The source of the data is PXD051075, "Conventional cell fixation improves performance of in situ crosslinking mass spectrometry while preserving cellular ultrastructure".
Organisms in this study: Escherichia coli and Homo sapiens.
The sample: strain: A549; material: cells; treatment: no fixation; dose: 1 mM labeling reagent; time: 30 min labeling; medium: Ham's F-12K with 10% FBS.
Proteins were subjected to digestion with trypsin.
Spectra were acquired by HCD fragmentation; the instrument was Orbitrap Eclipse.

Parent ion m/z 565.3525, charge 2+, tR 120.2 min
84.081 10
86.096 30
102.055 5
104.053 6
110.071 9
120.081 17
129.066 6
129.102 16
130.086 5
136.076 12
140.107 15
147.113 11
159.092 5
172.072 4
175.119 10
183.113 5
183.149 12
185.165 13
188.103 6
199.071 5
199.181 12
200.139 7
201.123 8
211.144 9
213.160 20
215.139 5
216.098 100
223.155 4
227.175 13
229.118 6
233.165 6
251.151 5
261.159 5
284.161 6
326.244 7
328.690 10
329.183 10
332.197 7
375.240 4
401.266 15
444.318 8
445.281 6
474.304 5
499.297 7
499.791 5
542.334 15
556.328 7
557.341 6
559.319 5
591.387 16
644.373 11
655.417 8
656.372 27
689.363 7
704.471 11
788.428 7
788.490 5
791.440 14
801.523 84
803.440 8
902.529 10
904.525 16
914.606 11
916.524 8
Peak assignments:
  147.113 y(1)
  444.318 y(3)
  591.387 y(4)
  704.471 y(5)
  801.523 y(6)
  401.266 y(6)^2+
  914.606 y(7)
  216.098 b(2)
  329.183 b(3)
  129.102 y(1)-18
  130.086 y(1)-17
  199.071 b(2)-17
  188.103 a(2)
  183.149 int(LP-28)
  211.144 int(LP)
  233.165 int(IF-28)
  261.159 int(IF)
  332.197 int(FK[Propionyl])
  445.281 int(IFK[Propionyl])
  542.334 int(PIFK[Propionyl])
  655.417 int(PIFK[Propionyl]L)
  84.081 K-17 immonium
  86.096 L/I immonium
  120.081 F immonium
Sequences that fit:
* TNLPIFK[Propionyl]LK, 0.90
Chemical formula: C55H92N12O13; Calculated mass: 1128.6907 Da; Intensity explained: 55%; Backbone bonds with an ion: 6 of 8; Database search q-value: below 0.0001; Precursor neutral mass: 1128.690 Da